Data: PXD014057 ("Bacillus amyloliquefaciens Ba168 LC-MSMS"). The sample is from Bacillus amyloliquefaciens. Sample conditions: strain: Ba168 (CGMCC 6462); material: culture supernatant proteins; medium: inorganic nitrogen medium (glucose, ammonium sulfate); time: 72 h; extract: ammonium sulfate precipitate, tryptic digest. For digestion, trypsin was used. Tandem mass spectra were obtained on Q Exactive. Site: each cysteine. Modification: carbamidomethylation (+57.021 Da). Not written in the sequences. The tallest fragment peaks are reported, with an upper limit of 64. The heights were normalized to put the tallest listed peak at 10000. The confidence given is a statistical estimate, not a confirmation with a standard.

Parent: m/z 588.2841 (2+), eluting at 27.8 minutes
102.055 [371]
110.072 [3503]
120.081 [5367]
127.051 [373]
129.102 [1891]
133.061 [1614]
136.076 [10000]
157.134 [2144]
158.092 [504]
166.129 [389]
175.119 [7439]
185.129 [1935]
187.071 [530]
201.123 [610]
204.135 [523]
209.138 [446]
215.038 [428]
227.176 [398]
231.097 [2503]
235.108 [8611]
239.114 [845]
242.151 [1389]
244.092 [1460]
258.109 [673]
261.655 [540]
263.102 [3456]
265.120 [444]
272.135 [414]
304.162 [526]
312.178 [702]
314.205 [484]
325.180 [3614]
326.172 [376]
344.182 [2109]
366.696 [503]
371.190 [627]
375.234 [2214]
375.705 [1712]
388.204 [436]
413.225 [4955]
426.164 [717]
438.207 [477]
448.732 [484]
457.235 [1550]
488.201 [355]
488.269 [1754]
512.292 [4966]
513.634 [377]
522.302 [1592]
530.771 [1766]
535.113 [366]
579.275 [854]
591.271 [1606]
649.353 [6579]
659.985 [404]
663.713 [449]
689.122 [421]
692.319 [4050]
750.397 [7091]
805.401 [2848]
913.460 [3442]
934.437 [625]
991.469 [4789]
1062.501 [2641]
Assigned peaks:
* 110.072 = imm. H
* 120.081 = imm. F
* 136.076 = imm. Y
* 158.092 = y1-17
* 175.119 = y1
* 201.123 = int VT
* 235.108 = a2
* 239.114 = int TH
* 263.102 = b2
* 265.120 = int YT
* 312.178 = y2
* 325.180 = y5^2+
* 366.696 = y6-18^2+
* 375.705 = y6^2+
* 413.225 = y3
* 426.164 = b3
* 457.235 = y7^2+
* 512.292 = y4
* 530.771 = y8^2+
* 579.275 = p-18^2+
* 649.353 = y5
* 750.397 = y6
* 913.460 = y7
Assignment: DFYTHVTHR 99%
Calculated mass: 1174.5520 Da
Error: +1.4 ppm
Residues the ladder does not order: none